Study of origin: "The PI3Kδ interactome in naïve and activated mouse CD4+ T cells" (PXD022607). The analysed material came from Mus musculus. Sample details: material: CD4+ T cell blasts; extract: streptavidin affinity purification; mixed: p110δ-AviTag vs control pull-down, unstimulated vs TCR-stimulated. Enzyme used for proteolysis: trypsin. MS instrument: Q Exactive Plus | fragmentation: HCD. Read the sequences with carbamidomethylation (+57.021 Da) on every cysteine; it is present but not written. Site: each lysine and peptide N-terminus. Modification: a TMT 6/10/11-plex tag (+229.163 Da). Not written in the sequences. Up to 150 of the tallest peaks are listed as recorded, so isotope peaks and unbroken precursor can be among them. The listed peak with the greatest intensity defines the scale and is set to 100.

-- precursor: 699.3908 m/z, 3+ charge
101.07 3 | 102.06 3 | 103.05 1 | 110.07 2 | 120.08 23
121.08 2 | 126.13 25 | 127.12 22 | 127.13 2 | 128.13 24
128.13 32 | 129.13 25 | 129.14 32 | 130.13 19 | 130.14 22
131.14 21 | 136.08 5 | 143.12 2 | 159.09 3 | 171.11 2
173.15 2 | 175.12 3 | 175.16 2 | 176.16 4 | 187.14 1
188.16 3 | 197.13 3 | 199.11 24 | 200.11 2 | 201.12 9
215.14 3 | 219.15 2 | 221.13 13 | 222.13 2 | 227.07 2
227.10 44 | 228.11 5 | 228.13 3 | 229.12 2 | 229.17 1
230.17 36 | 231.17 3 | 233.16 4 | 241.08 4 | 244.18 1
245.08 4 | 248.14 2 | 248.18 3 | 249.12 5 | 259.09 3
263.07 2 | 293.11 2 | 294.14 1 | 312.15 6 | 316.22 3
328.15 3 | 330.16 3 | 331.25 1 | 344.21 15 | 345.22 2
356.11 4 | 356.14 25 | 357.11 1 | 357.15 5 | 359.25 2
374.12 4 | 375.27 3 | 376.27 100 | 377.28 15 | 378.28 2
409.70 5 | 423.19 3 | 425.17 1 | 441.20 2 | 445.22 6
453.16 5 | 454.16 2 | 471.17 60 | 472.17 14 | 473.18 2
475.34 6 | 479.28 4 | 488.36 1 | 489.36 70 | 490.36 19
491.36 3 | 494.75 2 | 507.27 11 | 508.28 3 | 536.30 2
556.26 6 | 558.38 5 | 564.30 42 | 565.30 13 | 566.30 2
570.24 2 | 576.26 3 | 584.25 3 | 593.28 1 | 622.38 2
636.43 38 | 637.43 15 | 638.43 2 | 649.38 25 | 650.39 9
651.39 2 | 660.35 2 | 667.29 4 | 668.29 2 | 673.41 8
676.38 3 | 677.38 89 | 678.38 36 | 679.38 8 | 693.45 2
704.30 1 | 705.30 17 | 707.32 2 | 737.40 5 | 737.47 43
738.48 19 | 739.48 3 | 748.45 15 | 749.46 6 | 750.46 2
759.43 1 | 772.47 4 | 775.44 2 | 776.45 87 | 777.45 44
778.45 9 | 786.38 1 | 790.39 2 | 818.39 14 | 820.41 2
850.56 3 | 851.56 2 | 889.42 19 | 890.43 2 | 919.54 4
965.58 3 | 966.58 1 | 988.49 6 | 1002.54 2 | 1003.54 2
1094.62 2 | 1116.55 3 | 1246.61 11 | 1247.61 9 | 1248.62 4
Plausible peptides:
* NYGLVPEEDITFIK (99%)
PTMs: only the fixed ones
Precursor mass error: -4.8 ppm
Bond coverage: 12 of 13
Species: Mus musculus
Precursor neutral mass: 2095.151 Da
Residues whose order the peaks leave open: P6-E7
Annotated peaks:
m/z 376.27: y1
m/z 489.36: y2
m/z 636.43: y3
m/z 737.47: y4
m/z 850.56: y5
m/z 965.58: y6
m/z 1094.62: y7
m/z 344.21: b1
m/z 507.27: b2
m/z 564.30: b3
m/z 677.38: b4
m/z 776.45: b5
m/z 1002.54: b7
m/z 1246.61: b9
m/z 359.25: y1-NH3
m/z 660.35: b4-NH3
m/z 759.43: b5-NH3
m/z 316.22: a1
m/z 479.28: a2
m/z 536.30: a3
m/z 649.38: a4
m/z 748.45: a5
m/z 143.12: internal GL-CO
m/z 171.11: internal GL
m/z 187.14: internal IT-CO
m/z 197.13: internal VP
m/z 199.11: internal PE-CO
m/z 201.12: internal DI-CO
m/z 215.14: internal IT
m/z 221.13: internal TF-CO
m/z 227.07: internal ED-H2O
m/z 227.10: internal PE
m/z 229.12: internal DI
m/z 241.08: internal EE-H2O
m/z 245.08: internal ED
m/z 249.12: internal TF
m/z 259.09: internal EE
m/z 312.15: internal DIT-H2O
m/z 330.16: internal DIT
m/z 356.11: internal EED-H2O
m/z 356.14: internal PEE
m/z 374.12: internal EED
m/z 471.17: internal PEED
m/z 584.25: internal PEEDI
m/z 102.06: immonium E
m/z 120.08: immonium F
m/z 136.08: immonium Y
m/z 230.17: whole tag
m/z 126.13: reporter ion
m/z 127.12: reporter ion
m/z 127.13: reporter ion
m/z 128.13: reporter ion
m/z 128.13: reporter ion
m/z 129.13: reporter ion
m/z 129.14: reporter ion
m/z 130.13: reporter ion
m/z 130.14: reporter ion
m/z 131.14: reporter ion
m/z 121.08: immonium F isotope
m/z 200.11: internal PE-CO isotope
m/z 222.13: internal TF-CO isotope
m/z 228.11: internal PE isotope
m/z 231.17: whole tag isotope
m/z 345.22: b1 isotope
m/z 357.11: internal EED-H2O isotope
m/z 357.15: internal PEE isotope
m/z 377.28: y1 isotope
m/z 378.28: y1 2nd isotope
m/z 472.17: internal PEED isotope
m/z 473.18: internal PEED 2nd isotope
m/z 490.36: y2 isotope
m/z 491.36: y2 2nd isotope
m/z 508.28: b2 isotope
m/z 565.30: b3 isotope
m/z 566.30: b3 2nd isotope
m/z 637.43: y3 isotope
m/z 638.43: y3 2nd isotope
m/z 650.39: a4 isotope
m/z 651.39: a4 2nd isotope
m/z 678.38: b4 isotope
m/z 679.38: b4 2nd isotope
m/z 738.48: y4 isotope
m/z 739.48: y4 2nd isotope
m/z 749.46: a5 isotope
m/z 750.46: a5 2nd isotope
m/z 777.45: b5 isotope
m/z 778.45: b5 2nd isotope
m/z 851.56: y5 isotope
m/z 966.58: y6 isotope
m/z 1003.54: b7 isotope
m/z 1247.61: b9 isotope
m/z 1248.62: b9 2nd isotope